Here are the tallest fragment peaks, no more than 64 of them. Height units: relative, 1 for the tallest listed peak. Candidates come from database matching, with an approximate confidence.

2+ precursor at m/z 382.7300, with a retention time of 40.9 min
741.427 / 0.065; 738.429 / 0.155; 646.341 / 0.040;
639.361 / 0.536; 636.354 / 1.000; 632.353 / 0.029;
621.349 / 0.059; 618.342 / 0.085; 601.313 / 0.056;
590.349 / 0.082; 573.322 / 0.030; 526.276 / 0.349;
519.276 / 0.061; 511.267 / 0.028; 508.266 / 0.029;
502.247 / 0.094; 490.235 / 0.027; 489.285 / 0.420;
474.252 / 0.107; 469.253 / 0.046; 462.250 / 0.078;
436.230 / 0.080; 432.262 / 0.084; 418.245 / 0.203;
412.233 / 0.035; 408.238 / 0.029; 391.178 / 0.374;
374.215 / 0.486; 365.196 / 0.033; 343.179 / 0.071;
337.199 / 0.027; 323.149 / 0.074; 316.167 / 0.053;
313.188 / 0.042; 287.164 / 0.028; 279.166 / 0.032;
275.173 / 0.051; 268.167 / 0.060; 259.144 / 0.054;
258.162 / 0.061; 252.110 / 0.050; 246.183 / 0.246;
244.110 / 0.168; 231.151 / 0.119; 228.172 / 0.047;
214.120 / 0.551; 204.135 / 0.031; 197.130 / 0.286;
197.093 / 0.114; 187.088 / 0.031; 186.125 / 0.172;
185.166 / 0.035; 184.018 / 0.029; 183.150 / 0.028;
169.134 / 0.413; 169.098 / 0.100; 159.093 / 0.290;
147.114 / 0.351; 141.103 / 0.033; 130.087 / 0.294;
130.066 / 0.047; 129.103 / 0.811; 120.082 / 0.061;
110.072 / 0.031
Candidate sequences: {"KFGWVK": "99%"}
Calculated monoisotopic mass: 763.4381 Da | Precursor mass error: +9.6 ppm | Share of listed intensity explained: 53% | Bond coverage: 5 of 5 | Precursor neutral mass: 763.445 Da | Residues the ladder does not order: none
Interpreted peaks: y5 at 636.354; y1-H2O at 129.103; precursor-NH3^2 at 374.215; y4 at 489.285; int. FGW at 391.178; y1 at 147.114; y1-NH3 at 130.087; immonium W at 159.093; y2 at 246.183; b4-NH3 at 502.247; b5 at 618.342; y3 at 432.262; a5 at 590.349; int. GWV at 343.179; b2-H2O at 258.162; b4 at 519.276; immonium F at 120.082; b5-NH3 at 601.313; b2-NH3 at 259.144; b3-NH3 at 316.167; y2-H2O at 228.172

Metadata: The sample analysed here came from Homo sapiens. Peptides were generated by digestion with trypsin. Precursors were fragmented using HCD.